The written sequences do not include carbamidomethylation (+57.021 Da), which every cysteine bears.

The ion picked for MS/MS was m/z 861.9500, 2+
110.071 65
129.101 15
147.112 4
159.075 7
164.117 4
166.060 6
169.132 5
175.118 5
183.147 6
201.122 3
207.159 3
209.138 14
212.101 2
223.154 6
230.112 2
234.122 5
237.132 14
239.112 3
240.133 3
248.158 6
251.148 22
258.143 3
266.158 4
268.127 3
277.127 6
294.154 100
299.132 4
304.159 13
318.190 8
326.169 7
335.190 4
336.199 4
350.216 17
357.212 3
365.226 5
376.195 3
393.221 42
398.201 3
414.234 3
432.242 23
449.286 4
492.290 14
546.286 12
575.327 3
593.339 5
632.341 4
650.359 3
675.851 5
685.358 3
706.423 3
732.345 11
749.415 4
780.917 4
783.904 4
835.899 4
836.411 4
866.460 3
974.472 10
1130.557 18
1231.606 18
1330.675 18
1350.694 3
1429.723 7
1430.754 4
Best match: (+43.01)-IHVVTGVIEGENPSTK - 0.90
Mods: carbamylation on the N-terminus
Monoisotopic mass: 1721.8948 Da
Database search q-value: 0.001
Protein match: Large ribosomal subunit protein uL4 (rplD, Q9L0D9)
Protein's organism: Streptomyces coelicolor
Order taken from the database: I8-E9, G10-E11
Fragment ions:
- 294.154: b2+
- 110.071: H immonium
- 393.221: b3+
- 432.242: y4+
- 1130.557: y11+
- 1231.606: y12+
- 1330.675: y13+
- 129.101: a1+
- 237.132: internal-HV
- 492.290: b4+
- 209.138: internal-HV-CO
- 546.286: y5+
- 732.345: y7+
- 974.472: y9+
- 159.075: internal-TG
- 248.158: y2+
- 593.339: b5+
- 365.226: a3+
- 783.904: y15++
- 299.132: internal-NPS
- 336.199: internal-HVV
- 147.112: y1+
- 335.190: y3+
- 266.158: a2+
- 632.341: b6-H2O+
- 575.327: b5-H2O+
- 650.359: b6+
- 201.122: internal-VT
- 258.143: internal-VTG
- 414.234: y4-H2O+
- 357.212: internal-VVTG
- 240.133: internal-VTG-H2O
- 212.101: internal-NP

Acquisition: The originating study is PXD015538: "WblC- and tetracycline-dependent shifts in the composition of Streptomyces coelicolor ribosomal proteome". The sample was taken from Streptomyces coelicolor A3(2). Sample details: strain: A3(2); material: 70S ribosome fraction; genotype: wblC deletion mutant; treatment: tetracycline; dose: 0.25 µg/ml; time: 2 h. Protease used: trypsin. Precursors were fragmented using HCD; instrument: Q Exactive.